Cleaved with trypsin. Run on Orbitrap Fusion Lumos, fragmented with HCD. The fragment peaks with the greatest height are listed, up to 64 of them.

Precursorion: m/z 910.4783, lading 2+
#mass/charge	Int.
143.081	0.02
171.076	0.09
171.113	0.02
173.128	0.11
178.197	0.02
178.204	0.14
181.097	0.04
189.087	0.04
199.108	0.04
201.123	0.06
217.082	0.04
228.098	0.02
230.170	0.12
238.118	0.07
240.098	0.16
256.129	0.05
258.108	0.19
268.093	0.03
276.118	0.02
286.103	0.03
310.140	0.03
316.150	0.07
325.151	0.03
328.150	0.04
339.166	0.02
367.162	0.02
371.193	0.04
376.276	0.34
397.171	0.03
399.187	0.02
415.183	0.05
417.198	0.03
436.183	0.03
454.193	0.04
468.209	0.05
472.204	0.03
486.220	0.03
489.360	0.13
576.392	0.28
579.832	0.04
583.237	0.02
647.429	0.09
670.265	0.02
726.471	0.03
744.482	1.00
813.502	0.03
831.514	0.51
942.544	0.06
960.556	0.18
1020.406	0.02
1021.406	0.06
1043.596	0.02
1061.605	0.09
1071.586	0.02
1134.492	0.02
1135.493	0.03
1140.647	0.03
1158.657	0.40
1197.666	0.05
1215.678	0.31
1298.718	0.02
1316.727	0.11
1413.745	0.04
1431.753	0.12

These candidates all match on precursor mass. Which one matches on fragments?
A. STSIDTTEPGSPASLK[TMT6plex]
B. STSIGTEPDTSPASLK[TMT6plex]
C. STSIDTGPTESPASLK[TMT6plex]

Option C, STSIDTGPTESPASLK[TMT6plex].

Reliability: 99%
Fragment annotation:
171.076: b2-18
171.113: PT-28 internal
173.128: SI-28 internal
181.097: PT-18 internal
189.087: b2
199.108: PT internal
201.123: SI internal
217.082: DT internal
230.170: cleaved tag
238.118: TGP-18 internal
256.129: TGP internal
258.108: b3-18
276.118: b3
310.140: PTE-18 internal
316.150: SID internal
328.150: PTE internal
371.193: b4-18
376.276: y1
415.183: PTES internal
417.198: TSID internal
486.220: b5-18
489.360: y2
576.392: y3
579.832: y9^2
647.429: y4
726.471: y5-18
744.482: y5
813.502: y6-18
831.514: y6
942.544: y7-18
960.556: y7
1043.596: y8-18
1061.605: y8
1140.647: y9-18
1158.657: y9
1197.666: y10-18
1215.678: y10
1298.718: y11-18
1316.727: y11
1413.745: y12-18
1431.753: y12